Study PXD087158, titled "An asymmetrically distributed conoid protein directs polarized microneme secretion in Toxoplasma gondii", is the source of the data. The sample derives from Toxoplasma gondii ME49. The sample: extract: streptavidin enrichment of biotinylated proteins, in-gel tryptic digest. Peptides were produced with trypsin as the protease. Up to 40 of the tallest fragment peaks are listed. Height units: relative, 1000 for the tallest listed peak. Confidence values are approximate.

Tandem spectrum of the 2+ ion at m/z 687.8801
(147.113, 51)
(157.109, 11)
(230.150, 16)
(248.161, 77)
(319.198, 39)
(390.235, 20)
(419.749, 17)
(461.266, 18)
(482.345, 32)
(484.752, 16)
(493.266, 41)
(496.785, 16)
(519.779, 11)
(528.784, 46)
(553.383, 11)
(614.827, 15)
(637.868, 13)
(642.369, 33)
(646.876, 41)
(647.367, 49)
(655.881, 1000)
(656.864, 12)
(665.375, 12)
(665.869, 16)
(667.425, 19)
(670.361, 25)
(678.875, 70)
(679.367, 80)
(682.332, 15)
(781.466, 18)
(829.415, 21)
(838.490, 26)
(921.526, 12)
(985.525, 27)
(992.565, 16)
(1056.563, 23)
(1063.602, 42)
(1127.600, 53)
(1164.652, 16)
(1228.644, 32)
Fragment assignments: [(147.11, "y1"), (248.16, "y2"), (319.20, "y3"), (390.24, "y4"), (482.35, "b4"), (553.38, "b5"), (667.43, "b6"), (781.47, "b7"), (838.49, "b8"), (419.75, "b8(2+)"), (985.53, "b9"), (493.27, "b9(2+)"), (1056.56, "b10"), (528.78, "b10(2+)"), (1127.60, "b11"), (1228.64, "b12"), (614.83, "b12(2+)"), (230.15, "y2-H2O"), (829.42, "y9-CH4SO"), (921.53, "b9-CH4SO"), (484.75, "b9-NH3(2+)"), (992.57, "b10-CH4SO"), (519.78, "b10-H2O(2+)"), (1063.60, "b11-CH4SO"), (1164.65, "b12-CH4SO"), (655.88, "p-CH4SO(2+)"), (678.88, "p-H2O(2+)"), (679.37, "p-NH3(2+)")]
Peptide candidates:
#1 RVLIANNGM[+15.9949]AATK | 99%
Mass error: +0.5 ppm | Bond coverage: 9 of 12 | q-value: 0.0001 | From protein: Acetyl-CoA carboxylase ACC1 (ACC1, S8FE00) | Residues: 342-354 | Organism: Toxoplasma gondii | Observed mass: 1373.746 Da | Order not fixed by the main ion series: R1-I4